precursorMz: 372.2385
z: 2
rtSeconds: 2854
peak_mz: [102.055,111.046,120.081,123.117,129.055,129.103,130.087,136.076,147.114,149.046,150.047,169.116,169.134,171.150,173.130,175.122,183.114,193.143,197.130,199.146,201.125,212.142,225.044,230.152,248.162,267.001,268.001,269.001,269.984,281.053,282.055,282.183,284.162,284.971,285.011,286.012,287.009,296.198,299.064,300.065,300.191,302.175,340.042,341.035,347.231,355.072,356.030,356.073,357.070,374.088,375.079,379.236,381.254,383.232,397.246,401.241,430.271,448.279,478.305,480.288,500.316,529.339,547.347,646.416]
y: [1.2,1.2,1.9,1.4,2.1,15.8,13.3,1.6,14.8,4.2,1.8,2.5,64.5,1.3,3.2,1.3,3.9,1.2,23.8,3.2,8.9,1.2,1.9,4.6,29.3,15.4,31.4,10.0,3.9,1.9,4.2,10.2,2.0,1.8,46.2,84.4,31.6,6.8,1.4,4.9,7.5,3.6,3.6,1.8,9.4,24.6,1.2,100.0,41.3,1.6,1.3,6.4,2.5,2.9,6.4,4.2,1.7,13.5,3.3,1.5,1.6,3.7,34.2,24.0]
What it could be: {"PVVTVTK": 0.99}
Mods: none
Elemental formula: C34H62N8O10
Precursor mass error: +4.8 ppm
Share of listed intensity explained: 39%
Bond coverage: 6 of 6
Peptide ends: one end was not made by the enzyme
Residues the ladder does not order: none
Assignments: 129.103 is y(1)-H2O, 130.087 is y(1)-NH3, 147.114 is y(1), 169.134 is a(2), 197.130 is b(2), 230.152 is y(2)-H2O, 248.162 is y(2), 282.183 is int VVT-H2O, 284.162 is int TVT-H2O, 296.198 is b(3), 300.191 is int VVT, 302.175 is int TVT, 347.231 is y(3), 379.236 is b(4)-H2O, 397.246 is b(4), 401.241 is int VTVT, 430.271 is y(4)-H2O, 448.279 is y(4), 478.305 is b(5)-H2O, 529.339 is y(5)-H2O, 547.347 is y(5), 646.416 is y(6)

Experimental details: Sampled organism(s): Saccharomyces cerevisiae. Experimental condition: material: mitochondria; genotype: fmp40 deletion; method: Orbitrap Exploris 480, DDA positive mode. Protease used: trypsin. The method of fragmentation was HCD.